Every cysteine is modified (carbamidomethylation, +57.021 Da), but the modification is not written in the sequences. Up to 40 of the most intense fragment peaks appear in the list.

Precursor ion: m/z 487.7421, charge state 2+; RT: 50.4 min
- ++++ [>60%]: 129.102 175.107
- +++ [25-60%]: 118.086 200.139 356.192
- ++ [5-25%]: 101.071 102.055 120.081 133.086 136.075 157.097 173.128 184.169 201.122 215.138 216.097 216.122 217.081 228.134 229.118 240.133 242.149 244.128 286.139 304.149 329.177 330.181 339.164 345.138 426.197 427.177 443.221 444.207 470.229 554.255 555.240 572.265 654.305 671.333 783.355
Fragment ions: y1+ +V at 118.086, y2+ +G at 175.107, y3+ +E at 304.149, b2+ +NL at 228.134, b3+ +Q at 356.192, b4+ +S at 443.221, b5+ +E at 572.265, b6+ +V at 671.333, y2-H2O+ at 157.097, y3-H2O+ at 286.139, b3-NH3+ at 339.164, b4-NH3+ at 426.197, b5-H2O+ at 554.255, b5-NH3+ at 555.240, b6-NH3+ at 654.305, b7-NH3+ at 783.355, a2+ at 200.139, int(EV-CO) at 201.122, int(QS) at 216.097, int(SE) at 217.081, int(EV) at 229.118, int(LQ) at 242.149, int(QSE) at 345.138, int(QSEV) at 444.207, immonium Q at 101.071, immonium E at 102.055
Proposed sequence: NLQSEVEGV 0.99
Modified residues: none
Monoisotopic mass: 973.4716 Da
Error: -2.0 ppm
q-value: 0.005
Precursor neutral mass: 973.470 Da
Order not fixed by the main ion series: N1-L2

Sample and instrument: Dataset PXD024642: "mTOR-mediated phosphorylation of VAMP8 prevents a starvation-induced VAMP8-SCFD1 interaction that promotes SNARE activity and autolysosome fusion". Taxonomy: Homo sapiens. Digestion enzyme: trypsin. For these measurements the instrument was LTQ Orbitrap and fragmentation was done by HCD.